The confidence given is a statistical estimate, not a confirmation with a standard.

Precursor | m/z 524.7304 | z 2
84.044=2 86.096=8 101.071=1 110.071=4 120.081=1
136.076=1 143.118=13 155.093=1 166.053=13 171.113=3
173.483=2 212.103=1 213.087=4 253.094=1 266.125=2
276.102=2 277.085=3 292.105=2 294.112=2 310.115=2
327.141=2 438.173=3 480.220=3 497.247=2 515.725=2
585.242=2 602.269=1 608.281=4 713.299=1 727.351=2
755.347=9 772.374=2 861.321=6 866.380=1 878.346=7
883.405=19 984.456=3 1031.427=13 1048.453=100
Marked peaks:
mz,ion
166.053,y1+
294.112,y2+
878.346,y7+
171.113,b2+
480.220,b5+
608.281,b6+
755.347,b7+
883.405,b8+
276.102,y2-H2O+
277.085,y2-NH3+
861.321,y7-NH3+
866.380,b8-NH3+
143.118,a2+
727.351,a7+
515.725,precursor-H2O++
1048.453,precursor+
310.115,internal GDH
438.173,internal GDHQ
84.044,imm. Q-NH3
86.096,imm. L/I
101.071,imm. Q
110.071,imm. H
120.081,imm. F
Possible identities: {"GLGDHQFQM(ox)": "99%"}
Mods: oxidation on M9
Elemental formula: C44H65N13O15S
Error: +1.8 ppm
Cleavages seen: 5 of 8
Protein match: Condensin-2 complex subunit G2 (NCAPG2, Q86XI2)
Protein's organism: Homo sapiens
Precursor neutral mass: 1047.446 Da

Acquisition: This sample is of Homo sapiens origin. Recorded for this sample: run type: fraction series; strain: SK-N-MC expressing HLA-A*02:01; material: cells; health: Ewing sarcoma; treatment: untreated; extract: HLA class I peptides (bb7.2 immunoprecipitation); fraction: 9. Protease digestion: not performed. The instrument used was Orbitrap Fusion.